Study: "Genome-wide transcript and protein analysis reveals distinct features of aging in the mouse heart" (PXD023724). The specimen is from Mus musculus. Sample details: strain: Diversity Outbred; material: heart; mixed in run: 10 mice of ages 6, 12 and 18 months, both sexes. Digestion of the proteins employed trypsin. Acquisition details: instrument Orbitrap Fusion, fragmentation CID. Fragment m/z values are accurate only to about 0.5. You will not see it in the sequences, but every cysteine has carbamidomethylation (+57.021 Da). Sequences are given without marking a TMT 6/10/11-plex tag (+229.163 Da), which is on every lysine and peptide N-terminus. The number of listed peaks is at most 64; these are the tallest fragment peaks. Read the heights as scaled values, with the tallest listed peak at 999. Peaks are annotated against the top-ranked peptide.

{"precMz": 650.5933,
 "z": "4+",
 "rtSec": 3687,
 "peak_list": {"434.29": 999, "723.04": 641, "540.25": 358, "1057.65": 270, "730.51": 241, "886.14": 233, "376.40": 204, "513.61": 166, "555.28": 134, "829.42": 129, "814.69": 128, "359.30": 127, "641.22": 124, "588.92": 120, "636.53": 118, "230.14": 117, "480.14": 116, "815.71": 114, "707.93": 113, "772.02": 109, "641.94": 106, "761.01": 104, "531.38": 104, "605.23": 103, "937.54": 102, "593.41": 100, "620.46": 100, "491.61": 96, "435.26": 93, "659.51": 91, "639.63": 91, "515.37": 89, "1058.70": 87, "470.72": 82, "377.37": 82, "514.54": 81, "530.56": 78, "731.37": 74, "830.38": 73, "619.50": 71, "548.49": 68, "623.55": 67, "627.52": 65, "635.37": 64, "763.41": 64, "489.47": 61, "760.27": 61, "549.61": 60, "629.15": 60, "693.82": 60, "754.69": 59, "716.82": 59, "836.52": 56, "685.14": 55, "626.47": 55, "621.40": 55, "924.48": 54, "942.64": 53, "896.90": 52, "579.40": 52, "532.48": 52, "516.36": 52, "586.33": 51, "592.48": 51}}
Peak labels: 434.29 is y4, 836.52 is y8, 937.54 is y9 +T, 593.41 is y11++ +PE(+21.98), 772.02 is y12++ +K, 886.14 is y14++ +LD, 359.30 is b1 +E, 531.38 is b3 +AT, 659.51 is b4 +Q, 730.51 is b5 +A, 942.64 is b7 +VL, 1057.65 is b8 +D, 707.93 is b9++ +K, 829.42 is y13++ or b6, 435.26 is y4 isotope, 731.37 is b5 isotope, 1058.70 is b8 isotope
Match: EATQAVLDKPETLSSDASTR, carrying a sodium ion in place of a proton (+21.982 Da) at an undetermined site
Probability correct: 90%
Species: Mus musculus
Neutral mass: 2598.344 Da